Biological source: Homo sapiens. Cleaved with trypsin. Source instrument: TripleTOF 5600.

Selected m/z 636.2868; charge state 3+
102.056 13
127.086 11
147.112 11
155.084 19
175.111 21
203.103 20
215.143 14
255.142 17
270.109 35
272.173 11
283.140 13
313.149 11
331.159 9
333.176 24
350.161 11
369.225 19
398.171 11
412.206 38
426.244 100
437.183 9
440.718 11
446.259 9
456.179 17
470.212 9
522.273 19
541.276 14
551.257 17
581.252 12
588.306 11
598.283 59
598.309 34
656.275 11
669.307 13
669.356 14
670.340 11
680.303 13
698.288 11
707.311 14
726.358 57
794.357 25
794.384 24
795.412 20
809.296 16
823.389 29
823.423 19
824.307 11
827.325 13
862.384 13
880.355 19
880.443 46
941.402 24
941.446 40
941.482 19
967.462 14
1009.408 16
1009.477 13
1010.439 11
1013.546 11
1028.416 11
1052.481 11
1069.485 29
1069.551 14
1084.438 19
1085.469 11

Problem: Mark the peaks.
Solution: 426.244 y4+; 598.283 y6+; 726.358 y8+; 880.443 y10+; 412.206 y9++; 270.109 internal GPD; 880.355 b9-H2O+; 1084.438 b11+; 369.225 y3+; 255.142 y2-NH3+; 551.257 b6-H2O+; 1009.408 b10-H2O+; 541.276 y5+; 283.140 internal GPGA; 1009.477 y11+; 102.056 a1+; 398.171 internal PGAGD; 440.718 y10++; 698.288 b7+; 272.173 y2+

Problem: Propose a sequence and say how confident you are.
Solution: ELGPDGEEAEGPGAGDGPPR (very high, 99%)

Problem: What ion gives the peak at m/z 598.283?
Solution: m/z 598.283 is labelled y6+, which refers to the last 6 residues (GDGPPR), charge 1+.